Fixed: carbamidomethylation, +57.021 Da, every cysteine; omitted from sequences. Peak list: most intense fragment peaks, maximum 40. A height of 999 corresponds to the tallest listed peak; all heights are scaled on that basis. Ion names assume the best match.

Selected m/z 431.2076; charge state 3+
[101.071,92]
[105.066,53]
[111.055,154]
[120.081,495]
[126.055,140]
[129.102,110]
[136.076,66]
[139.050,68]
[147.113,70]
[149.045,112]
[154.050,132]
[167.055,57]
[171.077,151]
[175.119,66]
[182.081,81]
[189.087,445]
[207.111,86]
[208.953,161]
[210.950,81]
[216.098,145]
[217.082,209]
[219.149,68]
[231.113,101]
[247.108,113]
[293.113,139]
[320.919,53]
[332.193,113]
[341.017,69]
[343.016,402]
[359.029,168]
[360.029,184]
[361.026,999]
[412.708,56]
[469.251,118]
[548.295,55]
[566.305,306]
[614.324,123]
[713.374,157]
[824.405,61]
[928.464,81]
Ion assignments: y1+ 147.113; y3+ 332.193; y4+ 469.251; y5+ 566.305; y6+ 713.374; y8+ 928.464; b2+ 217.082; y1-H2O+ 129.102; y7-NH3+ 824.405; y7-NH3++ 412.708; a2+ 189.087; immonium Q 101.071; immonium F 120.081
Proposed peptide: SEFSQFPHGQK
Probability: 99%
Modifications: none
Chemical formula: C58H82N16O18
Monoisotopic mass: 1290.5993 Da
Error: +1.3 ppm
Explained intensity: 36%
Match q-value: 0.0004
Protein match: Semenogelin-1 (SEMG1, P04279)
Protein positions: 34-44
Species: Homo sapiens
Precursor neutral mass: 1290.601 Da

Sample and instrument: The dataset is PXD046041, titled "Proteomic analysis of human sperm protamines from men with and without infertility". Sampled organism(s): Homo sapiens. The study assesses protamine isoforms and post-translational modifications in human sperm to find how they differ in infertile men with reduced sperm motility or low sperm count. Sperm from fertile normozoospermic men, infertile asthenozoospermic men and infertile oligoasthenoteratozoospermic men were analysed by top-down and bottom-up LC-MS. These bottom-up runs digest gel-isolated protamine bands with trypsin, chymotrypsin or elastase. Experimental condition: material: sperm; extract: acid-extracted protamines, gel bands of protamine 1 and 2. Enzymatic digestion was performed using trypsin. Mass spectrometer used: Orbitrap Fusion Lumos.